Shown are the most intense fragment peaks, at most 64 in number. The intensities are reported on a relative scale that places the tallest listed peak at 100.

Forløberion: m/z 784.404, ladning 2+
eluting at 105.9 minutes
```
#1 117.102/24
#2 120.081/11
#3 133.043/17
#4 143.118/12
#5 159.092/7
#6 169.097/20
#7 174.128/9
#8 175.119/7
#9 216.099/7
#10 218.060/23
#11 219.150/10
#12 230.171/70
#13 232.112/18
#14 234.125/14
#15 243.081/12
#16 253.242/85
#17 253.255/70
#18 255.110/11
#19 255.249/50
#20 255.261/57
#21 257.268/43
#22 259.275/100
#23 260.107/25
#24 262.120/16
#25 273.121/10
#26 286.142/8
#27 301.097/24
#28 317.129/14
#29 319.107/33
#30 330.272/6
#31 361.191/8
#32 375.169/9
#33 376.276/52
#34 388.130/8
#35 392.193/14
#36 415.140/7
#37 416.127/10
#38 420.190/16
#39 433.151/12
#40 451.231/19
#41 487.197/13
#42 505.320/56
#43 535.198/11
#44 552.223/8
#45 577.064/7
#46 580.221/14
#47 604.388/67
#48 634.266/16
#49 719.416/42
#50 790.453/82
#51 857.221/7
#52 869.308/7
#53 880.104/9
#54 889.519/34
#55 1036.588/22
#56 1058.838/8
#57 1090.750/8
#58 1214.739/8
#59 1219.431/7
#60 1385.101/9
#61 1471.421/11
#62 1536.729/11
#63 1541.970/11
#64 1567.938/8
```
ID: VC(+57.02)GTNFVADVEK(+229.16) [secure, 99%]
PTMs: carbamidomethylation on C2 and a TMT 6/10/11-plex tag on K12 | Molecular formula: C65[13C]4H111N16[15N]O22S | Bond coverage: 9 of 11 | Observed mass: 1566.793 Da | Residues whose order the peaks leave open: V1-C2, T4-N5
Interpreted peaks:
```
#1 117.102/24 "?"
#2 120.081/11 "imm F"
#3 133.043/17 "imm C(cam)"
#4 143.118/12 "?"
#5 159.092/7 "?"
#6 169.097/20 "?"
#7 174.128/9 "?"
#8 175.119/7 "?"
#9 216.099/7 "?"
#10 218.060/23 "?"
#11 219.150/10 "?"
#12 230.171/70 "intact tag"
#13 232.112/18 "a2"
#14 234.125/14 "?"
#15 243.081/12 "?"
#16 253.242/85 "?"
#17 253.255/70 "?"
#18 255.110/11 "int GTN-H2O"
#19 255.249/50 "?"
#20 255.261/57 "?"
#21 257.268/43 "?"
#22 259.275/100 "?"
#23 260.107/25 "b2"
#24 262.120/16 "?"
#25 273.121/10 "int GTN"
#26 286.142/8 "int VAD"
#27 301.097/24 "int C(+57.02)GT-H2O"
#28 317.129/14 "b3"
#29 319.107/33 "int C(+57.02)GT"
#30 330.272/6 "?"
#31 361.191/8 "int NFV"
#32 375.169/9 "?"
#33 376.276/52 "y1"
#34 388.130/8 "?"
#35 392.193/14 "?"
#36 415.140/7 "?"
#37 416.127/10 "?"
#38 420.190/16 "int GTNF"
#39 433.151/12 "int C(+57.02)GTN"
#40 451.231/19 "?"
#41 487.197/13 "?"
#42 505.320/56 "y2"
#43 535.198/11 "?"
#44 552.223/8 "?"
#45 577.064/7 "?"
#46 580.221/14 "?"
#47 604.388/67 "y3"
#48 634.266/16 "?"
#49 719.416/42 "y4"
#50 790.453/82 "y5"
#51 857.221/7 "?"
#52 869.308/7 "?"
#53 880.104/9 "?"
#54 889.519/34 "y6"
#55 1036.588/22 "y7"
#56 1058.838/8 "?"
#57 1090.750/8 "?"
#58 1214.739/8 "?"
#59 1219.431/7 "?"
#60 1385.101/9 "?"
#61 1471.421/11 "?"
#62 1536.729/11 "?"
#63 1541.970/11 "?"
#64 1567.938/8 "?"
```

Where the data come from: Organism: Mytilus galloprovincialis. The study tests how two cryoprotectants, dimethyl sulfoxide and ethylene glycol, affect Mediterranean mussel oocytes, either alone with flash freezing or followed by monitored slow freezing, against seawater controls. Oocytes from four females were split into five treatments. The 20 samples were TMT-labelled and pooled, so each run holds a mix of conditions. Conditions of this sample: material: oocytes; multiplexed conditions: seawater control, DMSO 1.5 M, ethylene glycol 1.5 M, each cryoprotectant with flash freezing or monitored slow freezing; fraction: 2. Protease: trypsin. The mass spectrometer used for acquisition was LTQ Orbitrap Elite.